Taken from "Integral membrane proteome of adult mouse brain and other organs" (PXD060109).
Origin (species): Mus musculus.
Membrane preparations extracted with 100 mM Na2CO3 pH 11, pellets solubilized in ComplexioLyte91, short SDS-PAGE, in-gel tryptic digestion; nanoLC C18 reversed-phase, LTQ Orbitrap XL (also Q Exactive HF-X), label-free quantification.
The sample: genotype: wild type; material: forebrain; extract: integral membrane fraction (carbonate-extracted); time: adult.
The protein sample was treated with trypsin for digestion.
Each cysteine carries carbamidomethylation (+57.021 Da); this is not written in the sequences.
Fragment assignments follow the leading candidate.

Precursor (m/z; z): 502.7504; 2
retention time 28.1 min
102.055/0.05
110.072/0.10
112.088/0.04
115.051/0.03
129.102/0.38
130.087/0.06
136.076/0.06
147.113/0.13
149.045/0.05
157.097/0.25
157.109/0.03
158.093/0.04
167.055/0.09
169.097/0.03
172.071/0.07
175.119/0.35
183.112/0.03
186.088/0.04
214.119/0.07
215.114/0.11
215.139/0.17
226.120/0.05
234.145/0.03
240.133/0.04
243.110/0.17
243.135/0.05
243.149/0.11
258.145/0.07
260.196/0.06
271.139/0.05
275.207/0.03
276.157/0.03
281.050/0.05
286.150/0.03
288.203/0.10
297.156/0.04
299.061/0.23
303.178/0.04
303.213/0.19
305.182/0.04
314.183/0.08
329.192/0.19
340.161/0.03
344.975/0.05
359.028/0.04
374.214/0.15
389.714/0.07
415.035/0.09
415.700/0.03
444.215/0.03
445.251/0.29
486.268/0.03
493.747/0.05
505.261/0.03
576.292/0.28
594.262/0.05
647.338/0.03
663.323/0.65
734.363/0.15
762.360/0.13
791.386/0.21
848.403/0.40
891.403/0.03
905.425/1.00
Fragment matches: y1 +R 175.119, y2 +Q 303.178, y3 +A 374.214, y4 +A 445.251, y5 +M 576.292, y6 +S 663.323, y7 +A 734.363, y8 +G 791.386, y9 +G 848.403, y10 +G 905.425, b2 +VG 157.097, b3 +G 214.119, b4 +G 271.139, y1-H2O 157.109, y1-NH3 158.093, y2-NH3 286.150, y9-H2O 2+ 415.700, y10-H2O 2+ 444.215, a2 129.102, p-H2O 2+ 493.747, int(GG) 115.051, int(GGG) 172.071, int(GGA) 186.088, int(GGGA) 243.110, R-NH3 immonium 112.088
Proposed peptides:
1) VGGGASMAAQR, 99%
Elemental formula: C39H69N15O14S
Theoretical neutral mass: 1003.4869 Da
Protein match: Semaphorin-4A (Sema4a, Q62178)
Position in protein: 667-677
Protein's organism: Mus musculus
Measured neutral mass: 1003.486 Da
Stretches of unproven order: none